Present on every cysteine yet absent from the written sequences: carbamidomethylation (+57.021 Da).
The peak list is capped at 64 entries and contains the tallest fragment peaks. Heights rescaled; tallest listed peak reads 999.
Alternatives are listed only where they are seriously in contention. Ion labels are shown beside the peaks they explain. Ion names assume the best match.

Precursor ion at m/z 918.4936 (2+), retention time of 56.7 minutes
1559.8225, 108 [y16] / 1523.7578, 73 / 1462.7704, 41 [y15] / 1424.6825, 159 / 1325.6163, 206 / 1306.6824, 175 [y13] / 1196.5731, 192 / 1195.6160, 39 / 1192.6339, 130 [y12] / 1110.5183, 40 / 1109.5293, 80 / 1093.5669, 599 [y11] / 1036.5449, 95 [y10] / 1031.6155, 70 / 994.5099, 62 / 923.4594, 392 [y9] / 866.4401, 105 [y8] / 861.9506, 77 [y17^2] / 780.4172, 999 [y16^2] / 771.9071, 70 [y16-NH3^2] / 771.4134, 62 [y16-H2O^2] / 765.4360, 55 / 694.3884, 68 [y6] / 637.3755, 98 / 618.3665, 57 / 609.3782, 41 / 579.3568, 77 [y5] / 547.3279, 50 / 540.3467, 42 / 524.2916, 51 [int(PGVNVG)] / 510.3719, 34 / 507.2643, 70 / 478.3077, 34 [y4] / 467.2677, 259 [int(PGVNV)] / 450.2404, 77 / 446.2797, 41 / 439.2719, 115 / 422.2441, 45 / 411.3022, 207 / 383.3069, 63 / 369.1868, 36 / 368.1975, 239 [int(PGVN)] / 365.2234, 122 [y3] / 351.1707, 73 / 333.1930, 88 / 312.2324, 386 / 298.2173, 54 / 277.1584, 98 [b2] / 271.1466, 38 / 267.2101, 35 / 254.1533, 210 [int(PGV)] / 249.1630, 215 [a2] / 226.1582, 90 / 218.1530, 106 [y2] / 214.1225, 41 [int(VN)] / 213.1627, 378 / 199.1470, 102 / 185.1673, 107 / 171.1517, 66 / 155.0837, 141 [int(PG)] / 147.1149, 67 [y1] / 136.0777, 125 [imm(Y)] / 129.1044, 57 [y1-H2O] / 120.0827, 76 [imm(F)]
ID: IYPGVNVGIGGDDTLFAK, 0.99
Mods: none | Molecular formula: C84H130N20O26 | Calculated monoisotopic mass: 1834.9465 Da | Backbone bonds with an ion: 15 of 17

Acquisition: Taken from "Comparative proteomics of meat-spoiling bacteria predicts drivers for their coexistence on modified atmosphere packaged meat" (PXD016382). Sample details: material: bacterial cells; medium: meat simulation medium; time: exponential growth phase. enzyme=trypsin. Instrument and fragmentation method: Q Exactive HF-X, HCD.